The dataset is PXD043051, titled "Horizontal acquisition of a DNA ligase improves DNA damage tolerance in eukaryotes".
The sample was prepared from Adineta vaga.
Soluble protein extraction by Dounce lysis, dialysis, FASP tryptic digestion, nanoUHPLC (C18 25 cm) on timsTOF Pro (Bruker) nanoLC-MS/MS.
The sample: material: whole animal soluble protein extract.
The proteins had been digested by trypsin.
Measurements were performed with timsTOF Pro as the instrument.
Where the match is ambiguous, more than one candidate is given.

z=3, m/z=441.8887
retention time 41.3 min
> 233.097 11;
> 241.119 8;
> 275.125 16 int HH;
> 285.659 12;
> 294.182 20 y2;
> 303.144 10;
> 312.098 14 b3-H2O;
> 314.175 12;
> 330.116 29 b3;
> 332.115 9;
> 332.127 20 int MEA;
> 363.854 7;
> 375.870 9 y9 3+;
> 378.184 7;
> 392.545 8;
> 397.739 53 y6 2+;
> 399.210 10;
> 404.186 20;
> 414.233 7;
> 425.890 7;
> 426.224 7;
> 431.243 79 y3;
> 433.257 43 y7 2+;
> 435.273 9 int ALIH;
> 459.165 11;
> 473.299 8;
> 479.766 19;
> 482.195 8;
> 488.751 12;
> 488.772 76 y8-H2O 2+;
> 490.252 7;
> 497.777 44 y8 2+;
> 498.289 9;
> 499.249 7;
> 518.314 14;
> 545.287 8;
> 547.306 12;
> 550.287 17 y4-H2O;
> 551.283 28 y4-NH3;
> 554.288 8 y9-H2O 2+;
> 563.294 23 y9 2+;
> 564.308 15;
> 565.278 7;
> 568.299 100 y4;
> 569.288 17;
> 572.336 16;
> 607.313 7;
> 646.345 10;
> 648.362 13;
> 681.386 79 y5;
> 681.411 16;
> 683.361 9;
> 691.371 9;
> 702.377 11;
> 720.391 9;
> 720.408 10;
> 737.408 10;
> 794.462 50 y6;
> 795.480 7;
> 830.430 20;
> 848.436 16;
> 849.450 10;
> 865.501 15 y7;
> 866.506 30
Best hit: ES(-18.01)MEALIHHFK
Probability correct: 0.45
Competing matches: E(-18.01)SMEALIHHFK, probability 0.30; ESME(-18.01)ALIHHFK, probability 0.10
The fragments leave the site open.
Observed mass: 1322.644 Da